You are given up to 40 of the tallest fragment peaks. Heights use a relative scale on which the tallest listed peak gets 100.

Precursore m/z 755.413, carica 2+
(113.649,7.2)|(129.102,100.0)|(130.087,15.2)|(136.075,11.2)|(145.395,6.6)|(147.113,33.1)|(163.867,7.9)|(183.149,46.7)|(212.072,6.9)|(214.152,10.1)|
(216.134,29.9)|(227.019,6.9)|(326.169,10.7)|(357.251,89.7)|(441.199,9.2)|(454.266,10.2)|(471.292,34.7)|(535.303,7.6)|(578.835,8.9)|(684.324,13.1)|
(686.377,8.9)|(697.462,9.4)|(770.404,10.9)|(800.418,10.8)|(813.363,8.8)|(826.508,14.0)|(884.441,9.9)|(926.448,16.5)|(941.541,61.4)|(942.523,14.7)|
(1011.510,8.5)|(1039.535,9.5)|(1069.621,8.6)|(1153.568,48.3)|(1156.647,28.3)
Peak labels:
- 147.113: y1
- 357.251: y3
- 471.292: y4
- 697.462: y6
- 826.508: y7
- 941.541: y8
- 1069.621: y9
- 1156.647: y10
- 578.835: y10++
- 441.199: b4
- 684.324: b6
- 813.363: b7
- 926.448: b8
- 1039.535: b9
- 1153.568: b10
- 129.102: y1-H2O
- 130.087: y1-NH3
- 454.266: y4-NH3
- 326.169: a3
- 216.134: int(SK)
Proposed sequence: (pyro)-QEISKDELLNPIK, almost certain
Formula: C67H112N16O23
Theoretical neutral mass: 1508.8086 Da
Matched intensity: 76%
Bonds covered: 9 of 12
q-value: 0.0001
Source protein: Inorganic pyrophosphatase (BJF96_g1998, A0A2J8CCJ2)
Protein's organism: Verticillium dahliae
Measured neutral mass: 1508.811 Da
Residues whose order the peaks leave open: Q1-I3, P11-I12

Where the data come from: The analysed material came from Verticillium dahliae JR2. Conditions of this sample: strain: JR2; material: mycelium; medium: potato dextrose medium; time: 72 h growth; extract: GFP-Trap affinity pull-down. The protease here was trypsin. Data acquired on Q Exactive HF. Peaks come from MaxQuant's processed lists, in which most multiply charged fragments are given as 1+.